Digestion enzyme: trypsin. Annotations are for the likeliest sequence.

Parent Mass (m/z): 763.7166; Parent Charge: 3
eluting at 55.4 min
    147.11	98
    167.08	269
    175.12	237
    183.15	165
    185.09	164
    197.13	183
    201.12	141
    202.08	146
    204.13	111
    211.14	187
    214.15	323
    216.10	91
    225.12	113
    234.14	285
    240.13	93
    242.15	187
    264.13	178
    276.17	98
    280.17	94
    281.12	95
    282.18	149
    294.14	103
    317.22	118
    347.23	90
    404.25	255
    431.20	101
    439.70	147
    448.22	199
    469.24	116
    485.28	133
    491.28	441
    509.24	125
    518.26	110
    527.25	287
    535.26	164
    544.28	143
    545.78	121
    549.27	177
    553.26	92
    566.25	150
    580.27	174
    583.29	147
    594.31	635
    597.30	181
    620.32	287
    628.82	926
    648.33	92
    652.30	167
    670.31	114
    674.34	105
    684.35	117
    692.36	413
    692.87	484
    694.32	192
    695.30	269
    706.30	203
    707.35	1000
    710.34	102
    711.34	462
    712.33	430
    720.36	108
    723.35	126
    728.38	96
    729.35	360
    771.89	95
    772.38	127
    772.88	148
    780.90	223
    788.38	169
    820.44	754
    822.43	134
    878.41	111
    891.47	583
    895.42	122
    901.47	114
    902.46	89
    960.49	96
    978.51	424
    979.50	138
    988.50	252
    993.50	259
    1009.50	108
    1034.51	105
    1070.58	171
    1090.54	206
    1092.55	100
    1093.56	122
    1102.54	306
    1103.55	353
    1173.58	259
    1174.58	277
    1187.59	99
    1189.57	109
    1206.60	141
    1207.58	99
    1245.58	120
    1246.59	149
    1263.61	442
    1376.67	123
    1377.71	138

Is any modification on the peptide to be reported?
None.

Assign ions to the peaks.
147.11	y_1+ +K
234.14	y_2+ +S
347.23	y_3+ +L
404.25	y_4+ +G
491.28	y_5+ +S
620.32	y_6+ +E
707.35	y_7+ +S
820.44	y_8+ +L
891.47	y_9+ +A
978.51	y_10+ +S
1092.55	y_11+ +N
1206.60	y_12+ +N
1263.61	y_13+ +G
780.90	y_16++ +PSL
242.15	b_2+ +QL
544.28	b_5+ +SNT
729.35	b_7+ +AN
960.49	y_10-H2O+
1189.57	y_12-NH3+
1246.59	y_13-NH3+
723.35	y_15-H2O++
771.89	y_16-H2O++
772.38	y_16-NH3++
225.12	b_2-NH3+
527.25	b_5-NH3+
597.30	b_6-H2O+
711.34	b_7-H2O+
712.33	b_7-NH3+
895.42	b_9-H2O+
1009.50	b_10-NH3+
214.15	a_2+
167.08	int PS-H2O
185.09	int PS
201.12	int LS
202.08	int SN
216.10	int NT
469.24	int PSLGN
772.88	y_16-NH3++ iso1
1093.56	y_11+ iso1

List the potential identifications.
QLSNTANPSLGNNSALSESGLSK [high, 99%]

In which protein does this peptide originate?
Transducin/WD40 repeat-like superfamily protein (TWD40-2, F4KIH8), residues 434 to 456 (shared; other genes: 6).

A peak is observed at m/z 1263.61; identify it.
m/z 1263.61, ion y_13+, the last 13 residues (GNNSALSESGLSK), charge 1+.